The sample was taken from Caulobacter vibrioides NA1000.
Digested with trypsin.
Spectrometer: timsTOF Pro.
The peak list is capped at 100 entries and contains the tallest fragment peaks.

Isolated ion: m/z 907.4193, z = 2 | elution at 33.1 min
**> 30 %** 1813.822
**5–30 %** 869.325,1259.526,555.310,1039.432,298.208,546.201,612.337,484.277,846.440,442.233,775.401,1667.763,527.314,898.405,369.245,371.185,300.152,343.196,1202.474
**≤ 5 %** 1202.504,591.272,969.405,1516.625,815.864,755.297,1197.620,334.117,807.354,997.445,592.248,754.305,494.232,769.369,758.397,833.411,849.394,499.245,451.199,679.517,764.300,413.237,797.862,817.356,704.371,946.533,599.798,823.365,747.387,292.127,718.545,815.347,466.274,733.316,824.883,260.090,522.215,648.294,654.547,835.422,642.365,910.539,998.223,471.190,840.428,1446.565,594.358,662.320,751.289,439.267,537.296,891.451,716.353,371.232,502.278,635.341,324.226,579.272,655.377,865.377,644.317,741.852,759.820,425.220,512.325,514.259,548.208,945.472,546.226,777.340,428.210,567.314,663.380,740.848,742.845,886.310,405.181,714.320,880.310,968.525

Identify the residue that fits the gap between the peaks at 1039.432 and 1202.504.
The residue matching the gap of 163.072 is tyrosine (Y), residue mass 163.063.

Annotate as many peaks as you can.
y5 546.20 | y7 +HA 754.31 | y8 +D 869.33 | y10 +AV 1039.43 | y11 +Y 1202.50 | y12 +G 1259.53 | y15 +ADA 1516.63 | y16 2+ +L 815.35 | b3 +LAL 298.21 | b4 +A 369.25 | b5 +D 484.28 | b6 +A 555.31 | b7 +G 612.34 | b8 +Y 775.40 | b9 +A 846.44 | b15 2+ 740.85 | b16 2+ +G 769.37 | b5-H2O 466.27 | b6-H2O 537.30 | b17-H2O 2+ 824.88 | prec-H2O 2+ 898.41 | prec 1813.82 | internal AGY 292.13

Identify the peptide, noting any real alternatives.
{"LALADAGYAVDHAPDGEE": "99%"}

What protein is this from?
Two-component response regulator (CCNA_02854, A0A0H3CBM5), residues 18 to 35.

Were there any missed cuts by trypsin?
No site was missed.

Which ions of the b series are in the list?
b3, b4, b5, b6, b7, b8, b9, b15 and b16.

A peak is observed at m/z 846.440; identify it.
You are looking at b9 at m/z 846.440, which corresponds to the first 9 residues (LALADAGYA), charge 1+.